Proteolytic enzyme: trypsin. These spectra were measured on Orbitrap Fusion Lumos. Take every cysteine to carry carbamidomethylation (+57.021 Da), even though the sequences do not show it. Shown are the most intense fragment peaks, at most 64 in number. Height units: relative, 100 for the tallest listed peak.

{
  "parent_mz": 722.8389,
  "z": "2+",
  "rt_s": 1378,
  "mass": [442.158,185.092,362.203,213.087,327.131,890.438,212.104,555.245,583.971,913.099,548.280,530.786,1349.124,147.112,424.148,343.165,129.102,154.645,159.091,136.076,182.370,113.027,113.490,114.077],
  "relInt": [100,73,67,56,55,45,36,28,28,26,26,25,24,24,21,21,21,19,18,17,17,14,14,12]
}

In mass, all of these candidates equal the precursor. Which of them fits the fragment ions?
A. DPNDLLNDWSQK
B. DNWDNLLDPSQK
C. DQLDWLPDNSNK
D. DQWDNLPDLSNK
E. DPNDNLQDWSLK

A: DPNDLLNDWSQK. b and y ions matched: 8 for A, 2 for B, 1 for C, 1 for D and 4 for E.

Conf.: near certain
Interpreted peaks:
129.102: y1-H2O
147.112: y1
159.091: immonium W
185.092: a2
212.104: PN internal
213.087: b2
327.131: b3
362.203: y3
424.148: b4-H2O
442.158: b4
548.280: y4
555.245: b5
890.438: y7